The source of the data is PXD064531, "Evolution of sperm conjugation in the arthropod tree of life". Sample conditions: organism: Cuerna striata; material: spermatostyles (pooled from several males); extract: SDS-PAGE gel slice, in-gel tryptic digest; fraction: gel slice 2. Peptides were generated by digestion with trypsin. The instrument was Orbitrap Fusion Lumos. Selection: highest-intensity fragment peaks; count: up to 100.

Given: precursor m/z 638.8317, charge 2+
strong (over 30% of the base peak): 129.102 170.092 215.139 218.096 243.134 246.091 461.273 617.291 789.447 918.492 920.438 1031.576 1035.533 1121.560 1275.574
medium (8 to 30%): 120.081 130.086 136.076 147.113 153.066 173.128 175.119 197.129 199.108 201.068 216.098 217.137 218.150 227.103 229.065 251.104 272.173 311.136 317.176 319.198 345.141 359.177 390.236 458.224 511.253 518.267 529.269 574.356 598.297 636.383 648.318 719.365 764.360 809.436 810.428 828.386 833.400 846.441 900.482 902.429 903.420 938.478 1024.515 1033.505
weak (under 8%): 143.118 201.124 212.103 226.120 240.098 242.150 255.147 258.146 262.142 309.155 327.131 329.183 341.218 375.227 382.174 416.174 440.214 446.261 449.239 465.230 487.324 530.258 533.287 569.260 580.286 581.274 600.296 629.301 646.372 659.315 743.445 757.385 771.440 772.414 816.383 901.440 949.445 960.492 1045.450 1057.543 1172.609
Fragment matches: 147.11: y1 +K | 218.15: y2 +A | 319.20: y3 +T | 390.24: y4 +A | 461.27: y5 +A | 574.36: y6 +I | 789.45: y8 +SQ | 918.49: y9 +E | 1031.58: y10 +I | 246.09: b2 +NM | 359.18: b3 +I | 129.10: y1-H2O | 130.09: y1-NH3 | 201.12: y2-NH3 | 771.44: y8-H2O | 772.41: y8-NH3 | 900.48: y9-H2O | 229.07: b2-NH3 | 218.10: a2 | 327.13: internal ESQ-H2O | 329.18: internal SQI | 345.14: internal ESQ | 458.22: internal IESQ
Assignment: NMIESQIAATAK (confidence 0.99)
PTMs: none
Error: -0.3 ppm
Matched intensity: 36%